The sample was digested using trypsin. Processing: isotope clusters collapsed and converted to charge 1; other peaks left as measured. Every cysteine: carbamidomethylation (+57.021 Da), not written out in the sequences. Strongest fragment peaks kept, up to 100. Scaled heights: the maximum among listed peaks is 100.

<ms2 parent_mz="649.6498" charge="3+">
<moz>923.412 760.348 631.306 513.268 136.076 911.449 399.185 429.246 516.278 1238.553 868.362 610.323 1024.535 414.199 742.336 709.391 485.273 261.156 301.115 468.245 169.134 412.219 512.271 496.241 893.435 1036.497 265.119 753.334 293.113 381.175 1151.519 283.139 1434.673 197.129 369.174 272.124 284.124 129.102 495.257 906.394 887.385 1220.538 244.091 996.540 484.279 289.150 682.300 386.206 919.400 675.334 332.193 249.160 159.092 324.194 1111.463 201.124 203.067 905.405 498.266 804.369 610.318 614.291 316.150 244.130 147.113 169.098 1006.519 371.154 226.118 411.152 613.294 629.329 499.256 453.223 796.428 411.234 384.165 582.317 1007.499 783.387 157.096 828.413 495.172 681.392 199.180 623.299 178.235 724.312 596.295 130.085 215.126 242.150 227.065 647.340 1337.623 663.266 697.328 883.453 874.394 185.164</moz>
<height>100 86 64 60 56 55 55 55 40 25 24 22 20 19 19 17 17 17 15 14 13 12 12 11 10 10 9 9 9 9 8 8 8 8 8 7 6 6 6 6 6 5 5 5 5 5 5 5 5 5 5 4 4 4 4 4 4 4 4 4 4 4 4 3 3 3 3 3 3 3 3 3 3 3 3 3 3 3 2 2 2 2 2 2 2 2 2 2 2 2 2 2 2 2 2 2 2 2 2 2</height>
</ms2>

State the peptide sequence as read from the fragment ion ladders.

The 3+ precursor at m/z 649.6498 corresponds to a neutral mass of 1945.928 Da.

y series (read from the C-terminus; start 19.018, water plus a proton):
y1 147.113: +128.095 = K
y2 261.156: +114.043 = N
y3 332.193: +71.037 = A
y4 429.246: +97.053 = P
y5 516.278: +87.032 = S
y6 631.306: +115.028 = D
y7 760.348: +129.042 = E
y8 923.412: +163.064 = Y
y9 1036.497: +113.085 = L/I
y10 1151.519: +115.022 = D
y11 1238.553: +87.034 = S
y12 1337.623: +99.070 = V
y13 1434.673: +97.050 = P
Gap between the last y ion and the whole peptide (MH+): 512.26 = a stretch of undetermined residues

Take a proton (1.007) as the start and read the b series from the N-terminus:
b? 157.096: +156.089 = maybe R, or G + V; order not shown
b? 272.124: +115.028 = D
b? 513.268: +241.144 = maybe L/I + Q; order not shown
b? 610.318: +97.050 = P
b? 709.391: +99.073 = V
b? 796.428: +87.037 = S
b? 911.449: +115.021 = D
b? 1024.535: +113.086 = L/I

That gives {156.089}D{241.144}PVSDLYEDSPANK; these steps do not settle the rest. Read L as L or I.

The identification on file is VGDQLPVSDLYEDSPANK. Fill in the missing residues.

Gap 156.089 -> VG (156.090)
Gap 241.144 -> QL (241.143)
The whole peptide comes to 1945.927 Da, against 1945.928 measured.

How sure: 99%
Assignments: y8 (923.41); y7 (760.35); y6 (631.31); b5 (513.27); imm. Y (136.08); b9 (911.45); int PVSD (399.19); y4 (429.25); y5 (516.28); y11 (1238.55); b10 (1024.54); int GDQL (414.20); y7-18 (742.34); b7 (709.39); a5 (485.27); y2 (261.16); int GDQ (301.12); int PV-28 (169.13); y4-17 (412.22); int PVSDL (512.27); b5-17 (496.24); b9-18 (893.44); y9 (1036.50); int YE-28 (265.12); int YE (293.11); y10 (1151.52); int PAN (283.14); y13 (1434.67); int PV (197.13); b3 (272.12); a2 (129.10); b5-18 (495.26); y8-17 (906.39); y11-18 (1220.54); int DQ (244.09); a10 (996.54); int PVSDLY (675.33); y3 (332.19); int SD (203.07); y8-18 (905.41); y5-18 (498.27); b6 (610.32); int SDL (316.15); a3 (244.13); y1 (147.11); int PA (169.10); b10-18 (1006.52); int DSPA (371.15); y6-18 (613.29); y5-17 (499.26); b8 (796.43); y4-18 (411.23); b10-17 (1007.50); b2 (157.10); int YEDS (495.17); a7 (681.39); y1-17 (130.09); y4(2+) (215.13); int QL (242.15); y12 (1337.62); a9 (883.45)